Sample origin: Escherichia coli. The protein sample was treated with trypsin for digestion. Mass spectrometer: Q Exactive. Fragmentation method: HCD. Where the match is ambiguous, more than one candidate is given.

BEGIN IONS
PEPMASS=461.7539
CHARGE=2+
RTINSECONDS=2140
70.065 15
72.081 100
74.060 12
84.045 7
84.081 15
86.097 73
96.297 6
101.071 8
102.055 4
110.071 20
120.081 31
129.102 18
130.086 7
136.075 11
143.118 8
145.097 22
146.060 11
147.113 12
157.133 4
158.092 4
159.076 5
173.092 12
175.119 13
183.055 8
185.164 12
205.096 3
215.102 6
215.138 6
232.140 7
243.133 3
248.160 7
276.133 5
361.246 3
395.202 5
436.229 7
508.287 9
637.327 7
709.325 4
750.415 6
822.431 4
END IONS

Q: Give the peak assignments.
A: a1 74.060, immonium E-H2O 84.045, immonium L/I 86.097, immonium E 102.055, immonium Y 136.075, a2 145.097, y1-NH3 158.092, b2 173.092, y1 175.119, y3 395.202, y4 508.287, y5 637.327, y6 750.415

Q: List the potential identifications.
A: TALELGYR
Confidence: high

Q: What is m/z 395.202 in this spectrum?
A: Ion y3 is the peak at m/z 395.202: the last 3 residues (GYR), charge 1+.